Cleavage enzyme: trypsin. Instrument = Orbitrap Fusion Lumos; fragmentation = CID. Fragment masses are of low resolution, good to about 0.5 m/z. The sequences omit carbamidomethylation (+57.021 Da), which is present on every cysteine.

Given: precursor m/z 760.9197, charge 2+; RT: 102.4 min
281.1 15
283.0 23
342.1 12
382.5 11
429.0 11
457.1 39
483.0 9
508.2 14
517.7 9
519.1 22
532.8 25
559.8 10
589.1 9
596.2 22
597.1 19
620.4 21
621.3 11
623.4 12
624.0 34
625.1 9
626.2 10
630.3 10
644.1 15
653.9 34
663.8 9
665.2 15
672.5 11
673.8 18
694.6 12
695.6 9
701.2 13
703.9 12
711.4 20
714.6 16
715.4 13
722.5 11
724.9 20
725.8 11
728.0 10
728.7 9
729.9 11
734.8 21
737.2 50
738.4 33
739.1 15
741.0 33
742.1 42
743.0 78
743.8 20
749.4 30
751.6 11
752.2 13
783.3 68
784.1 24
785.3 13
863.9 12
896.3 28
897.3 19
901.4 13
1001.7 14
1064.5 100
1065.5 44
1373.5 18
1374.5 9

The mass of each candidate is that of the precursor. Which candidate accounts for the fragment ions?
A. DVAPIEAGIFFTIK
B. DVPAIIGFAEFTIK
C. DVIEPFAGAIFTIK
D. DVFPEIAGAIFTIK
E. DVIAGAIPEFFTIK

Answer: C

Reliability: high
Labelled peaks:
508.2: y4
749.4: y7
1064.5: y10
532.8: y10^2+
653.9: y12^2+
457.1: b4
701.2: b6
1065.5: y10 iso1